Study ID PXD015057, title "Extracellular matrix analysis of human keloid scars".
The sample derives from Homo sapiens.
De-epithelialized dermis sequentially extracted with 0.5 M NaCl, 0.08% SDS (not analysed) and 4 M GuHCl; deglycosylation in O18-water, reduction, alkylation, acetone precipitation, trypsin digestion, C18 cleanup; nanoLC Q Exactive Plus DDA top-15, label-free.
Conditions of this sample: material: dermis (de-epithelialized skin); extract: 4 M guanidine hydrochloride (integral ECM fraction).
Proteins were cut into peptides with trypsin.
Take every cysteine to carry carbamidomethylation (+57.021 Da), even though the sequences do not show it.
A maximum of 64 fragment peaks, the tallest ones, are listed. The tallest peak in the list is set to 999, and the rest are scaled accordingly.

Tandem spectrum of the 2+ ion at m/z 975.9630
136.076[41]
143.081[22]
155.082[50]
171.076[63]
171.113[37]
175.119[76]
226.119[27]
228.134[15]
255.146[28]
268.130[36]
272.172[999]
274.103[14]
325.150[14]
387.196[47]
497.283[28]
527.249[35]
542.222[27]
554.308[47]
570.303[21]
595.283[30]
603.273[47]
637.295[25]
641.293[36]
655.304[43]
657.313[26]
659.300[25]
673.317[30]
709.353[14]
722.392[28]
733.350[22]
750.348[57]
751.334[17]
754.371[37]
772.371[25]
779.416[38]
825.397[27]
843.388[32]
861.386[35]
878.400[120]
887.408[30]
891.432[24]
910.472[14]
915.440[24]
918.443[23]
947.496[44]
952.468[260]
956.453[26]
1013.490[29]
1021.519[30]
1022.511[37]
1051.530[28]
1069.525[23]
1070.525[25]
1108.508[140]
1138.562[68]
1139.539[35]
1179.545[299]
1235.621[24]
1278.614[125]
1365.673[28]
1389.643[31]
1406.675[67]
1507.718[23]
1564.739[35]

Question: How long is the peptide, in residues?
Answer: It contains 18 residues.

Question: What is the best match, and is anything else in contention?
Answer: IGTDGTQVAMVQFTDDPR - 0.99

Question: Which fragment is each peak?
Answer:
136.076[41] none
143.081[22] none
155.082[50] none
171.076[63] none
171.113[37] b2
175.119[76] y1
226.119[27] none
228.134[15] internal QV
255.146[28] y2-NH3
268.130[36] none
272.172[999] y2
274.103[14] internal GTD
325.150[14] none
387.196[47] y3
497.283[28] none
527.249[35] b6-H2O
542.222[27] none
554.308[47] none
570.303[21] none
595.283[30] none
603.273[47] y5
637.295[25] none
641.293[36] none
655.304[43] b7-H2O
657.313[26] none
659.300[25] none
673.317[30] b7
709.353[14] none
722.392[28] none
733.350[22] none
750.348[57] y6
751.334[17] none
754.371[37] y13(2+)
772.371[25] none
779.416[38] none
825.397[27] none
843.388[32] none
861.386[35] none
878.400[120] y7
887.408[30] none
891.432[24] none
910.472[14] none
915.440[24] none
918.443[23] none
947.496[44] none
952.468[260] none
956.453[26] b10-H2O
1013.490[29] none
1021.519[30] none
1022.511[37] none
1051.530[28] none
1069.525[23] none
1070.525[25] none
1108.508[140] y9
1138.562[68] none
1139.539[35] none
1179.545[299] y10
1235.621[24] none
1278.614[125] y11
1365.673[28] none
1389.643[31] y12-NH3
1406.675[67] y12
1507.718[23] y13
1564.739[35] b15

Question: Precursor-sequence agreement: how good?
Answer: Referenced to the computed m/z of 975.9649, the error is -2.0 ppm.

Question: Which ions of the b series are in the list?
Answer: b2, b7 and b15.